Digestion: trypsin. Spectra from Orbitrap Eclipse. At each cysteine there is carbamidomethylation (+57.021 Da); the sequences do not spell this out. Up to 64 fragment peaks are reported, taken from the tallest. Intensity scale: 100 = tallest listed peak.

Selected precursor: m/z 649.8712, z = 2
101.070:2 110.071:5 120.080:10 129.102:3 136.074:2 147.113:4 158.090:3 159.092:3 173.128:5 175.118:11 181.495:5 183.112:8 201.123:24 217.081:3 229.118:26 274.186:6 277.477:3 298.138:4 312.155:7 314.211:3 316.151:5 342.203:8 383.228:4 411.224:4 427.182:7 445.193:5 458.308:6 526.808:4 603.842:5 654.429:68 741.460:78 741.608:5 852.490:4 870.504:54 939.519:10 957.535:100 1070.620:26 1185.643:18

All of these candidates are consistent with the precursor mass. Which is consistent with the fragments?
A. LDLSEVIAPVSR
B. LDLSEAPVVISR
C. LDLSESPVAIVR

The answer is C, LDLSESPVAIVR. Matched b and y ions per candidate: 8 for A, 8 for B and 11 for C.

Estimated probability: 99%
Assignments: y1-NH3 = 158.090 | y1 = 175.118 | a2 = 201.123 | int. SE = 217.081 | b2 = 229.118 | y2 = 274.186 | int. DLS-H2O = 298.138 | int. DLS = 316.151 | b3 = 342.203 | b4-H2O = 411.224 | int. DLSE = 445.193 | y4 = 458.308 | y10-H2O 2+ = 526.808 | y6 = 654.429 | y7 = 741.460 | y8-H2O = 852.490 | y8 = 870.504 | y9-H2O = 939.519 | y9 = 957.535 | y10 = 1070.620 | y11 = 1185.643